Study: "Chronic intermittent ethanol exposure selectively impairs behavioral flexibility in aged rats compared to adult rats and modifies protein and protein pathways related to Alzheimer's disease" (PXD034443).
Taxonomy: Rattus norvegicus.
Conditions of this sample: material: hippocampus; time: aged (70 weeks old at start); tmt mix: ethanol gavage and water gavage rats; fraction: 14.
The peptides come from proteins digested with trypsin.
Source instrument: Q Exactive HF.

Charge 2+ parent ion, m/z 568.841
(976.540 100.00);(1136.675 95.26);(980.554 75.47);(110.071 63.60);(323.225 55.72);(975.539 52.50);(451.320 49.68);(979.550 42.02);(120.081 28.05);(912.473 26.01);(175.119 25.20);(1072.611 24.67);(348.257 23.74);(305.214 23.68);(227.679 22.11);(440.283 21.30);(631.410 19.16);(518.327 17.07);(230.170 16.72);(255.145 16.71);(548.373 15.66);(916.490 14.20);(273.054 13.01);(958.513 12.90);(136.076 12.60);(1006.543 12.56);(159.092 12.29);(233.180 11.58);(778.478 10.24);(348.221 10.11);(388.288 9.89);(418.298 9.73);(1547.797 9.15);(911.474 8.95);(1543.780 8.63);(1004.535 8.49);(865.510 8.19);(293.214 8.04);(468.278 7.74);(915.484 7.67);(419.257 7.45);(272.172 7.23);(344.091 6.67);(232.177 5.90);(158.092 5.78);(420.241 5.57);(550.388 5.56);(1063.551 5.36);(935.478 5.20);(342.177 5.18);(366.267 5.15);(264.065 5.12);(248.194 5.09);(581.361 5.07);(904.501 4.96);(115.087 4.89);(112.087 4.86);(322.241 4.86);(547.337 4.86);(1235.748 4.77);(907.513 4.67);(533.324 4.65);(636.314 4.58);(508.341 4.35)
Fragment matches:
y1	175.119
y2	272.172
b1	419.257
b2	518.327
b3	631.410
b4	778.478
b5	865.510
y1-NH3	158.092
y2-NH3	255.145
y3-NH3	342.177
p	1136.675
immonium R-NH3	112.087
immonium F	120.081
tag ion	305.214
Best candidate: [TMTpro]-NVLFSPR, probability 0.85 or something else, probability 0.15
Modifications: a TMTpro tag on the N-terminus
Theoretical neutral mass: 1135.6674 Da
Share of listed intensity explained: 24%
Bonds covered: 6 of 6
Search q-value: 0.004
Specificity: one end was not made by the enzyme